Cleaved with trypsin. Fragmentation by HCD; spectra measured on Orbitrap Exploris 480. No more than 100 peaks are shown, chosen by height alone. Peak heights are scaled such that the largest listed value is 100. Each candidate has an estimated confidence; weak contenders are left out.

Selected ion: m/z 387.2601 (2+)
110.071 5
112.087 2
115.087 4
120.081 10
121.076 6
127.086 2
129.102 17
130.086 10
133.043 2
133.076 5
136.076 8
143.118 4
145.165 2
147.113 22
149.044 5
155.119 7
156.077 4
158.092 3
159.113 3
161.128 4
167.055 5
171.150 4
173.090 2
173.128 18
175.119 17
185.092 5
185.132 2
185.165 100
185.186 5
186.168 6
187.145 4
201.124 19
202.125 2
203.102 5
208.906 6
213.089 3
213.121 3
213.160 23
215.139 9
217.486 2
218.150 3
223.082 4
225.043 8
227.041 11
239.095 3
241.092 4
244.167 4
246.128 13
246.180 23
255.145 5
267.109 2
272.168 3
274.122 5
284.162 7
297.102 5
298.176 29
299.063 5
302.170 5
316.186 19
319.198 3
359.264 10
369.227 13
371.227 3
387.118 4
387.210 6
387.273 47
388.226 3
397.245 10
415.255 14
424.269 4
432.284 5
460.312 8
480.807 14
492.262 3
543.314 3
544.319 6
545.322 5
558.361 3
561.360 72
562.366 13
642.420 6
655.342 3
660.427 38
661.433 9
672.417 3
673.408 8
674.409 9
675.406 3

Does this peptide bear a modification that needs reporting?
Modifications to report: none.

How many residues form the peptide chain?
Length: 7 residues.

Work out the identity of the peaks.
y1-H2O+ = 129.10; y1-NH3+ = 130.09; y1+ = 147.11; internal VT-CO = 173.13; internal TT-H2O = 185.09; a2+ = 185.17; a2+ iso1 = 186.17; internal TL-CO = 187.15; internal VT = 201.12; internal VT iso1 = 202.13; internal TT = 203.10; b2+ = 213.16; internal TL = 215.14; y2+ = 246.18; internal VTT-H2O = 284.16; internal TTL-H2O = 298.18; internal VTT = 302.17; internal TTL = 316.19; y3+ = 359.26; b4-H2O+ = 397.25; b4+ = 415.26; y4+ = 460.31; y5+ = 561.36; y5+ iso1 = 562.37; y6-H2O+ = 642.42; y6+ = 660.43; y6+ iso1 = 661.43

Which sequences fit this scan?
IVTTLVK
ID confidence: 0.99
Close rivals: none close

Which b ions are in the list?
b2 and b4.

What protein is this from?
Prenylcysteine oxidase 1 (PCYOX1, Q9UHG3), residues 343 to 349.

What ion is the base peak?
The peak at m/z 185.165 belongs to a2+, i.e. the first 2 residues (IV), charge 1+, minus CO.